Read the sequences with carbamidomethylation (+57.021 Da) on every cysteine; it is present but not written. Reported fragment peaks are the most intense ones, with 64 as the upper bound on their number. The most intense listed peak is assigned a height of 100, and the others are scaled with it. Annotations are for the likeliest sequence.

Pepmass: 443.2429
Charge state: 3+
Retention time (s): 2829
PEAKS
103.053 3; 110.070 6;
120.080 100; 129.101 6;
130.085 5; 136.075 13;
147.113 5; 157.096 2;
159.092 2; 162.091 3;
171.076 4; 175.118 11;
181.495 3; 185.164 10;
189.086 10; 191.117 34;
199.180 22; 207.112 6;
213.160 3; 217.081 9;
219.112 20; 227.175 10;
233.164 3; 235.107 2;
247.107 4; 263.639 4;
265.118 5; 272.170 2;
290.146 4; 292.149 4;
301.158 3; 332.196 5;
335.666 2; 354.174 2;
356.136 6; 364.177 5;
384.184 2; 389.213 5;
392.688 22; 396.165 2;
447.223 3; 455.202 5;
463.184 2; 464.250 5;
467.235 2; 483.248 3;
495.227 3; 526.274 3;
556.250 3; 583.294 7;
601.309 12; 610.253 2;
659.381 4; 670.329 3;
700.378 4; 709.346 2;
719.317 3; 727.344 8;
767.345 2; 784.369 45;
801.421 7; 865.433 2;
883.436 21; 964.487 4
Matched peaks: 175.12 = y1 +R | 290.15 = y2 +D | 389.21 = y3 +V | 526.27 = y4 +H | 263.64 = y4++ | 583.29 = y5 +G | 292.15 = y5++ | 670.33 = y6 +S | 335.67 = y6++ | 727.34 = y7 +G | 364.18 = y7++ | 784.37 = y8 +G | 392.69 = y8++ | 883.44 = y9 +V | 219.11 = b2 +AF | 332.20 = b3 +L | 767.35 = y8-NH3 | 865.43 = y9-H2O | 191.12 = a2 | 129.10 = int. VG-CO | 157.10 = int. VG | 185.16 = int. IV-CO | 199.18 = int. LI-CO | 213.16 = int. IV | 227.18 = int. LI | 110.07 = H immonium | 120.08 = F immonium
Rank 1: AFLIVGGSGHVDR, probability 0.99
Formula: C59H94N18O17; Monoisotopic mass: 1326.7044 Da; Intensity explained: 70%; Backbone bonds with an ion: 11 of 12; Species: Toxoplasma gondii; Observed mass: 1326.707 Da; Order not fixed by the main ion series: A1-F2

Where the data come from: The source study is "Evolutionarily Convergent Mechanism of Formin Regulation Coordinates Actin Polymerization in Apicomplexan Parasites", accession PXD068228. Taxon: Toxoplasma gondii ME49. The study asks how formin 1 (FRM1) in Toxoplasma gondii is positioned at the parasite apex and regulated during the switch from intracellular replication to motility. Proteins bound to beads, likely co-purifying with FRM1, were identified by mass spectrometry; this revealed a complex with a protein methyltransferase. Recorded for this sample: strain: ME49; extract: in-gel tryptic digest. Protein cleavage by trypsin. Recorded on Orbitrap Eclipse.